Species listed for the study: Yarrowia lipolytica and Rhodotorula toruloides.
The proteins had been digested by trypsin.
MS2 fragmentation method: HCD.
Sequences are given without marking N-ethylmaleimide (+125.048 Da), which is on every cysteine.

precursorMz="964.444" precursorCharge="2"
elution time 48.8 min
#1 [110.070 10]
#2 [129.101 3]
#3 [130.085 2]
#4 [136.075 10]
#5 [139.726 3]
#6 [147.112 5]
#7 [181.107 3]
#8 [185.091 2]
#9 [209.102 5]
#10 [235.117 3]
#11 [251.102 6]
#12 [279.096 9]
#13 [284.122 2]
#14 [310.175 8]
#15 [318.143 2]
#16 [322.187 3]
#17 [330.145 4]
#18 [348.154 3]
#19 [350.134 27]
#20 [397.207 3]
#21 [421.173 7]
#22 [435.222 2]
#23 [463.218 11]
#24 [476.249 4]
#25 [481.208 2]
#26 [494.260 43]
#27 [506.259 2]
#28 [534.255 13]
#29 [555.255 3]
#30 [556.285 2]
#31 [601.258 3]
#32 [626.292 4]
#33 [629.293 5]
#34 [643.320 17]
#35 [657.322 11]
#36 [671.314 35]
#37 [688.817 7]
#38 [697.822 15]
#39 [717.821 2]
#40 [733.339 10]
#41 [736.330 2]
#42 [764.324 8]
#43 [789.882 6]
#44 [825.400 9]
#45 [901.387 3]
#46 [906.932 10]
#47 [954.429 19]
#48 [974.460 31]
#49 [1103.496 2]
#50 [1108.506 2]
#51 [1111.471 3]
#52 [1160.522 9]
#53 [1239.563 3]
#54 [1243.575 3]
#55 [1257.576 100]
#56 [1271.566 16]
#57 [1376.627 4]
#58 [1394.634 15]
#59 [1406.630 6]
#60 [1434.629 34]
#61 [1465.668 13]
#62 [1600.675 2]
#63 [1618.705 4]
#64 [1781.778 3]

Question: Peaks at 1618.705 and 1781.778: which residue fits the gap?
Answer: Delta = 163.073; match: tyrosine (Y) (residue mass 163.063).

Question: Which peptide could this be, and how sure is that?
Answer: DYAIAHPGEPGYYPSYK
Reliability: 99%

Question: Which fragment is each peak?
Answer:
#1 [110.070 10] [immonium H]
#2 [129.101 3] [y1-H2O]
#3 [130.085 2] [y1-NH3]
#4 [136.075 10] [immonium Y]
#5 [139.726 3] [n/a]
#6 [147.112 5] [y1]
#7 [181.107 3] [internal AH-CO]
#8 [185.091 2] [internal PS]
#9 [209.102 5] [internal AH]
#10 [235.117 3] [internal HP]
#11 [251.102 6] [a2]
#12 [279.096 9] [b2]
#13 [284.122 2] [internal PGE]
#14 [310.175 8] [y2]
#15 [318.143 2] [internal PGY]
#16 [322.187 3] [internal IAH]
#17 [330.145 4] [internal YPS-H2O]
#18 [348.154 3] [internal YPS]
#19 [350.134 27] [b3]
#20 [397.207 3] [y3]
#21 [421.173 7] [n/a]
#22 [435.222 2] [a4]
#23 [463.218 11] [b4]
#24 [476.249 4] [y4-H2O]
#25 [481.208 2] [internal PGYY]
#26 [494.260 43] [y4]
#27 [506.259 2] [a5]
#28 [534.255 13] [b5]
#29 [555.255 3] [n/a]
#30 [556.285 2] [n/a]
#31 [601.258 3] [internal PGEPGY]
#32 [626.292 4] [n/a]
#33 [629.293 5] [y11++]
#34 [643.320 17] [a6]
#35 [657.322 11] [y5]
#36 [671.314 35] [b6]
#37 [688.817 7] [y12-H2O++]
#38 [697.822 15] [y12++]
#39 [717.821 2] [b13++]
#40 [733.339 10] [y13++]
#41 [736.330 2] [n/a]
#42 [764.324 8] [n/a]
#43 [789.882 6] [y14++]
#44 [825.400 9] [n/a]
#45 [901.387 3] [n/a]
#46 [906.932 10] [y16++]
#47 [954.429 19] [b9]
#48 [974.460 31] [y8]
#49 [1103.496 2] [y9]
#50 [1108.506 2] [b11]
#51 [1111.471 3] [n/a]
#52 [1160.522 9] [y10]
#53 [1239.563 3] [y11-H2O]
#54 [1243.575 3] [a12]
#55 [1257.576 100] [y11]
#56 [1271.566 16] [b12]
#57 [1376.627 4] [y12-H2O]
#58 [1394.634 15] [y12]
#59 [1406.630 6] [a13]
#60 [1434.629 34] [b13]
#61 [1465.668 13] [y13]
#62 [1600.675 2] [n/a]
#63 [1618.705 4] [b15]
#64 [1781.778 3] [b16]

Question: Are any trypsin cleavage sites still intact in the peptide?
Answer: None present.

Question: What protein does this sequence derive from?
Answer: Ribonucleoside-diphosphate reductase (AAT19DRAFT_11290, A0A2S9ZXT2, Rhodotorula toruloides), residues 549 to 565 (other genes whose proteins hold it: 1).

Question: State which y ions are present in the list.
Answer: y1, y2, y3, y4, y5, y8, y9, y10, y11, y12, y13, y14 and y16.

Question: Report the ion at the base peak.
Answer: m/z 1257.576 = y11; the last 11 residues (PGEPGYYPSYK), charge 1+.